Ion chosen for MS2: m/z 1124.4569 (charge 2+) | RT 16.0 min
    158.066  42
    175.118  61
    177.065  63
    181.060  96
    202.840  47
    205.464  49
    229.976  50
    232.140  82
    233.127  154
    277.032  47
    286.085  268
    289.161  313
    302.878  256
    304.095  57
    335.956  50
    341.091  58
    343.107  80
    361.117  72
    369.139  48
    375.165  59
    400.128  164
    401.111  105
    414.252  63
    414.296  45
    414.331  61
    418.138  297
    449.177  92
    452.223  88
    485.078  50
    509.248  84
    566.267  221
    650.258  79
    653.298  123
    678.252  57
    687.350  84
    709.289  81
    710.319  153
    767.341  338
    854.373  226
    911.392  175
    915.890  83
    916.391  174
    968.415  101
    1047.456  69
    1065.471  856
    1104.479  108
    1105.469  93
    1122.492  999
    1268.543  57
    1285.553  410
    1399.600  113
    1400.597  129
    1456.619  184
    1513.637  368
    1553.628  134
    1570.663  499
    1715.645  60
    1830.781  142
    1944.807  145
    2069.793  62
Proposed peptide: [Acetyl]-NM[Oxidation]GGPYGGGNYGPGGSGGSGGYGGR (confidence 80%)
Measured neutral mass: 2246.899 Da
Peak assignments: {"175.12": "y1", "232.14": "y2", "286.09": "b2-H2O", "289.16": "y3", "304.10": "b2", "343.11": "b3-H2O", "361.12": "b3", "375.17": "int(GGPY)", "400.13": "b4-H2O", "401.11": "b4-NH3", "418.14": "b4", "452.22": "y4", "509.25": "y5", "566.27": "y6", "650.26": "a6", "653.30": "y7", "678.25": "b6", "710.32": "y8", "767.34": "y9", "854.37": "y10", "911.39": "y11", "915.89": "y21^2+", "916.39": "y21^2+ 13C", "968.42": "y12", "1047.46": "y13-H2O", "1065.47": "y13", "1104.48": "y14-H2O", "1105.47": "y14-NH3", "1122.49": "y14", "1285.55": "y15", "1399.60": "y16", "1400.60": "y16 13C", "1456.62": "y17", "1513.64": "y18", "1553.63": "y19-NH3", "1570.66": "y19", "1830.78": "y21", "1944.81": "y23"}

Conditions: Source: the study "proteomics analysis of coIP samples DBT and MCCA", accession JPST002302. Species of origin: Mus musculus. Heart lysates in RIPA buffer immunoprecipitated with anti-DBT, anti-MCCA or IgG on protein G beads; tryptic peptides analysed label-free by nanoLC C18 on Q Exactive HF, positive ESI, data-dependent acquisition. Sample details: genotype: wild type; treatment: anti-MCCA antibody pull-down. Protease used: trypsin. The data were collected using HCD fragmentation.